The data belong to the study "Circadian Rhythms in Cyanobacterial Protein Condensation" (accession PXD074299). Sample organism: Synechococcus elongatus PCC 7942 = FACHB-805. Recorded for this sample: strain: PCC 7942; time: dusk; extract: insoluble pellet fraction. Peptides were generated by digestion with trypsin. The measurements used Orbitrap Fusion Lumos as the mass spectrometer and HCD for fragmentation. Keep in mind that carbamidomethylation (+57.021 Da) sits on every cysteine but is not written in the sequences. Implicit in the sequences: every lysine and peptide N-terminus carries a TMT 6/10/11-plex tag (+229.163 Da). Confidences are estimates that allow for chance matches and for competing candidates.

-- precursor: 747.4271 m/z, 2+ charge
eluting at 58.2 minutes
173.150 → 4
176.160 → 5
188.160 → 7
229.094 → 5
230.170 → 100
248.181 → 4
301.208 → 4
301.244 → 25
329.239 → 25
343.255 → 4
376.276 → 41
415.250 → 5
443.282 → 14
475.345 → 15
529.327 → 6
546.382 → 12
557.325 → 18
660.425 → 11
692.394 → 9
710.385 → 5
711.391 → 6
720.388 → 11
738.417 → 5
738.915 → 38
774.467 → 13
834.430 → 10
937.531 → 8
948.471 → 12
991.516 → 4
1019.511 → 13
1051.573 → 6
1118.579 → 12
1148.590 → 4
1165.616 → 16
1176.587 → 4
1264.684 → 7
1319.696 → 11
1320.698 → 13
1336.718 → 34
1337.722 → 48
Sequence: VNNYNNAVK (0.99)
Calculated monoisotopic mass: 1492.8404 Da; Bonds covered: 8 of 8; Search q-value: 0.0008; Organism: Synechococcus elongatus; Specificity: one end was not made by the enzyme
Interpreted peaks:
ion	m/z
y1 +K	376.276
y2 +V	475.345
y3 +A	546.382
y4 +N	660.425
y5 +N	774.467
y6 +Y	937.531
y7 +N	1051.573
y8 +N	1165.616
b1 +V	329.239
b2 +N	443.282
b3 +N	557.325
b4 +Y	720.388
b5 +N	834.430
b6 +N	948.471
b7 +A	1019.511
b8 +V	1118.579
y8-NH3	1148.590
a1	301.244
a3	529.327
a4	692.394
a7	991.516
precursor-H2O^2	738.417
precursor-NH3^2	738.915
int NN	229.094
cleaved tag	230.170